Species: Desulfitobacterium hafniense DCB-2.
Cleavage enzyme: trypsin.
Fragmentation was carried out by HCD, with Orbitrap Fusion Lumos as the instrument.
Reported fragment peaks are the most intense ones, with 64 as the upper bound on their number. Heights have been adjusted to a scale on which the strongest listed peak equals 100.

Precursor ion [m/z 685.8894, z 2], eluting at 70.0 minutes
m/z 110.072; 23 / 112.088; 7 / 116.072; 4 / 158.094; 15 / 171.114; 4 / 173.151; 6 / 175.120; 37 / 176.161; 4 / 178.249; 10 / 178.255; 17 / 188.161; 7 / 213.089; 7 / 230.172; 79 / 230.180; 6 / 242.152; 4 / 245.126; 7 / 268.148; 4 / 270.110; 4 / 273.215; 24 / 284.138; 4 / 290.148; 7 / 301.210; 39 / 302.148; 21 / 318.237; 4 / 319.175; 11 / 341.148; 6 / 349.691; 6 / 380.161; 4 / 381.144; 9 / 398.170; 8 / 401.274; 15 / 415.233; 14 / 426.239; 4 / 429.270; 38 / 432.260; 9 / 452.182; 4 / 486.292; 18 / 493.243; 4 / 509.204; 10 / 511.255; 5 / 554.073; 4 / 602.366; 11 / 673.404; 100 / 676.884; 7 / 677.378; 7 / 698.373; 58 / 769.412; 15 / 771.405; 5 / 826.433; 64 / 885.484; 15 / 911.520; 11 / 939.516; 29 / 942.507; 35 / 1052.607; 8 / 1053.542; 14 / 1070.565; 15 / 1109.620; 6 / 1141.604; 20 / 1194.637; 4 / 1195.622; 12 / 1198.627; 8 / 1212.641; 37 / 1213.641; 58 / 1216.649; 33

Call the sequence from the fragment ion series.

Precursor neutral mass is 1369.764 Da (m/z 685.8894, charge state 2+).

For the y series, read from the C-terminus and start from water plus a proton (19.018):
y1 175.120: +156.102 = R
y3 319.175: +144.055 = a mass that would fit G + S
y4 432.260: +113.085 = L/I
y6 602.366: +170.106 = a mass that would fit A + V, or G + L/I
y7 673.404: +71.038 = A
y9 885.484: +212.080 = a mass that would fit D + P
y10 942.507: +57.023 = G
y11 1070.565: +128.058 = Q
Delta (MH+ - last y): 300.21 = A with the terminal +229.16

b series, reading in from the N-terminus, initial value a proton (1.007):
b1 301.210: +300.203 = A with the terminal +229.16
b2 429.270: +128.060 = Q
b3 486.292: +57.022 = G
b5 698.373: +212.081 = a mass that would fit D + P
b6 769.412: +71.039 = A
b7 826.433: +57.021 = G
b8 939.516: +113.083 = L/I
b9 1052.607: +113.091 = L/I
b10 1109.620: +57.013 = G
Delta (MH+ - H2O - last b): 243.14 = a mass that would fit R + S

Between the cleavages of b 1109.620 and y 175.120, by the precursor mass: 87.04 = S

What the steps support is [TMT6plex]-AQG(212.081 Da)AGLLGSR; they leave the rest open. L = Leu or Ile.

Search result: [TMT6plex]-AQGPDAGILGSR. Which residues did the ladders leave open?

The gap of 212.081 is PD, calculated 212.080.
The peptide's calculated mass is 1369.752 Da.

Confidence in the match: 0.99
Marked peaks: {"imm R-NH3": 112.088, "y(1)-NH3": 158.094, "internal GI": 171.114, "y(1)": 175.120, "internal PD": 213.089, "cleaved tag": 230.172, "internal AGI": 242.152, "y(2)-NH3": 245.126, "internal GPD": 270.110, "a(1)": 273.215, "b(1)": 301.210, "y(3)-NH3": 302.148, "y(3)": 319.175, "internal GPDA": 341.148, "internal QGPD": 398.170, "a(2)": 401.274, "y(4)-NH3": 415.233, "b(2)": 429.270, "y(4)": 432.260, "b(3)": 486.292, "y(6)": 602.366, "y(7)": 673.404, "p-H2O²⁺": 676.884, "p-NH3²⁺": 677.378, "b(5)": 698.373, "b(6)": 769.412, "y(8)-NH3": 771.405, "b(7)": 826.433, "y(9)": 885.484, "a(8)": 911.520, "b(8)": 939.516, "y(10)": 942.507, "b(9)": 1052.607, "y(11)-NH3": 1053.542, "y(11)": 1070.565, "b(10)": 1109.620}